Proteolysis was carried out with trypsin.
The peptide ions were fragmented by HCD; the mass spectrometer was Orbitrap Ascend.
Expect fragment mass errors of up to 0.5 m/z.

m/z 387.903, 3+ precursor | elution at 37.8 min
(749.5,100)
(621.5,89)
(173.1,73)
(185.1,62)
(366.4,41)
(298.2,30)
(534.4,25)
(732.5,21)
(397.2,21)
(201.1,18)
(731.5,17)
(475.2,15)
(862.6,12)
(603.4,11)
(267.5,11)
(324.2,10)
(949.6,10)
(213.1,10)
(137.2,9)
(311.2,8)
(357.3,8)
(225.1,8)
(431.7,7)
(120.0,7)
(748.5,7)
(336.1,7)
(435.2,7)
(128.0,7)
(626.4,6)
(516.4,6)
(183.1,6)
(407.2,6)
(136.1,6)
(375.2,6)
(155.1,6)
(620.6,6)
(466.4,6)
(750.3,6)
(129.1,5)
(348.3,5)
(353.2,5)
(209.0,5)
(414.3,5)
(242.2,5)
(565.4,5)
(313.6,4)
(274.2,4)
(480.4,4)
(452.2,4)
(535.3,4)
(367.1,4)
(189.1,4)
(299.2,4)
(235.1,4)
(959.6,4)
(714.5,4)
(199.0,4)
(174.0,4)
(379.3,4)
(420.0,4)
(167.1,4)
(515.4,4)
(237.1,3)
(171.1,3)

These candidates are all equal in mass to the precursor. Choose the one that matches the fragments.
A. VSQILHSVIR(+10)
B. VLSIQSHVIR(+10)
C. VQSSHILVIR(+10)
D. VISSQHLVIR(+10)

B, i.e. VLSIQSHVIR(+10).

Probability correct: 0.99
Annotation:
| m/z | ion |
|---|---|
| 185.1 | y1 |
| 298.2 | y2 |
| 397.2 | y3 |
| 534.4 | y4 |
| 621.5 | y5 |
| 311.2 | y5²⁺ |
| 749.5 | y6 |
| 375.2 | y6²⁺ |
| 862.6 | y7 |
| 949.6 | y8 |
| 475.2 | y8²⁺ |
| 213.1 | b2 |
| 167.1 | y1-H2O |
| 379.3 | y3-H2O |
| 516.4 | y4-H2O |
| 603.4 | y5-H2O |
| 732.5 | y6-NH3 |
| 366.4 | y6-H2O²⁺ |
| 748.5 | b7-NH3 |
| 959.6 | b9-H2O |
| 535.3 | y4+i |
| 750.3 | y6+i |